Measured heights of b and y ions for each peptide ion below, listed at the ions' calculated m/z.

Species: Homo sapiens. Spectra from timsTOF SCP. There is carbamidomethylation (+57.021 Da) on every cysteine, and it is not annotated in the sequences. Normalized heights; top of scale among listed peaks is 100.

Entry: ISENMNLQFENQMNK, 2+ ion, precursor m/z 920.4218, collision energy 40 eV
261.156 <68> <y2>
392.196 <100> <y3>
444.209 <38> <b4>
520.255 <71> <y4>
634.298 <68> <y5>
689.292 <53> <b6>
763.340 <54> <y6>
802.376 <63> <b7>
910.409 <28> <y7>
930.435 <32> <b8>
1038.467 <40> <y8>
1265.594 <37> <y10>

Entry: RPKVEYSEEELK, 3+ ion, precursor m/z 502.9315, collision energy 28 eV
241.166 <35> <b4^2>
254.161 <31> <b2>
260.197 <72> <y2>
305.687 <33> <b5^2>
382.256 <53> <b3>
387.219 <35> <b6^2>
389.239 <41> <y3>
449.214 <37> <y7^2>
481.325 <34> <b4>
495.256 <100> <b8^2>
518.282 <57> <y4>
559.777 <36> <b9^2>
610.367 <27> <b5>
624.299 <61> <b10^2>
647.325 <20> <y5>
675.843 <37> <y11^2>
734.357 <50> <y6>
773.430 <29> <b6>
860.462 <40> <b7>
897.420 <52> <y7>
1026.463 <3> <y8>
1118.548 <28> <b9>
1247.590 <3> <b10>

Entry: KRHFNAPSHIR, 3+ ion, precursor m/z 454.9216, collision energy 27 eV
285.203 <32> <b2>
288.203 <31> <y2>
305.177 <64> <y5^2>
340.696 <73> <y6^2>
342.190 <54> <b5^2>
377.709 <65> <b6^2>
422.262 <15> <b3>
425.262 <62> <y3>
471.251 <41> <y8^2>
512.294 <100> <y4>
539.781 <54> <y9^2>
609.347 <71> <y5>
617.831 <47> <y10^2>
680.384 <46> <y6>
683.374 <46> <b5>
754.411 <42> <b6>
794.427 <30> <y7>

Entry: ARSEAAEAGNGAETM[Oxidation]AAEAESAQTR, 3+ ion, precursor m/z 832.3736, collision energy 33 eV
543.252 <100> <b12^2>
562.294 <43> <y5>
691.337 <43> <y6>
762.374 <65> <y7>
786.374 <38> <b8>
891.417 <6> <y8>
955.413 <49> <y19^2>
962.454 <49> <y9>
1014.460 <56> <b11>
1033.491 <11> <y10>

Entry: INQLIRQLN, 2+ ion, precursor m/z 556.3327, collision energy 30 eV
356.193 <87> <b3>
469.277 <55> <b4>
530.305 <34> <y4>
582.361 <24> <b5>
643.389 <38> <y5>
738.462 <11> <b6>
756.473 <48> <y6>
866.521 <26> <b7>
884.531 <100> <y7>
979.605 <24> <b8>
998.574 <35> <y8>

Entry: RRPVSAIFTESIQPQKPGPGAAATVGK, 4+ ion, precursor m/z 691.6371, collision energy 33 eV
386.222 <100> <y9^2>
463.259 <60> <y11^2>
622.841 <74> <b11^2>
639.862 <75> <y14^2>
679.383 <53> <b12^2>
743.412 <52> <b13^2>
855.968 <49> <b15^2>
925.510 <28> <y11>
927.552 <28> <b8>
997.053 <95> <b18^2>